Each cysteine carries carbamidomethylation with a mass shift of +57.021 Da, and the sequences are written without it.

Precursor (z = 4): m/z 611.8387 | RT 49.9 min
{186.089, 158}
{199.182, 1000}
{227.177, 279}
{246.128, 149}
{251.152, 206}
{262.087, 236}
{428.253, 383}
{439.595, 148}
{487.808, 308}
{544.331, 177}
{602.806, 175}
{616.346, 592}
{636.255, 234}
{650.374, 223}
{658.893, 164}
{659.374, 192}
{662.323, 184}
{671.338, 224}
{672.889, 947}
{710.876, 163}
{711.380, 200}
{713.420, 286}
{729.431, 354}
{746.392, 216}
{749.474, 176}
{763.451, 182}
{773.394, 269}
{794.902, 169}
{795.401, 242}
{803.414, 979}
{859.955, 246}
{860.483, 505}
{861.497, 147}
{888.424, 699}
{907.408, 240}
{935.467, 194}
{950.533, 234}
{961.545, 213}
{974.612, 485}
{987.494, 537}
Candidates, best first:
* GVIHKDLKPENILVDNDFHIK (good, 90%)
Intensity explained: 30%; Cleavages seen: 7 of 20; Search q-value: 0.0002; Taxon: Homo sapiens
Annotation:
{186.089, 158} [?]
{199.182, 1000} [?]
{227.177, 279} [?]
{246.128, 149} [?]
{251.152, 206} [?]
{262.087, 236} [?]
{428.253, 383} [?]
{439.595, 148} [?]
{487.808, 308} [?]
{544.331, 177} [y_4+]
{602.806, 175} [?]
{616.346, 592} [b_11++]
{636.255, 234} [?]
{650.374, 223} [?]
{658.893, 164} [?]
{659.374, 192} [?]
{662.323, 184} [?]
{671.338, 224} [?]
{672.889, 947} [b_12++]
{710.876, 163} [?]
{711.380, 200} [?]
{713.420, 286} [?]
{729.431, 354} [b_13++]
{746.392, 216} [?]
{749.474, 176} [?]
{763.451, 182} [b_7+]
{773.394, 269} [y_6+]
{794.902, 169} [?]
{795.401, 242} [?]
{803.414, 979} [?]
{859.955, 246} [?]
{860.483, 505} [?]
{861.497, 147} [?]
{888.424, 699} [y_7+]
{907.408, 240} [?]
{935.467, 194} [?]
{950.533, 234} [?]
{961.545, 213} [?]
{974.612, 485} [?]
{987.494, 537} [y_8+]

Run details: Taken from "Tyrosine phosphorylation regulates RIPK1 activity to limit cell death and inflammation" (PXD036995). The sample originates from Homo sapiens. The sample: strain: HEK293T; material: cells; genotype: overexpression of Flag-tagged human RIPK1; treatment: anti-Flag pull-down of Flag-RIPK1; extract: anti-Flag immunoprecipitate, in-gel tryptic digest. Enzymatic digestion was performed using trypsin. Instrument: Orbitrap Fusion, HCD.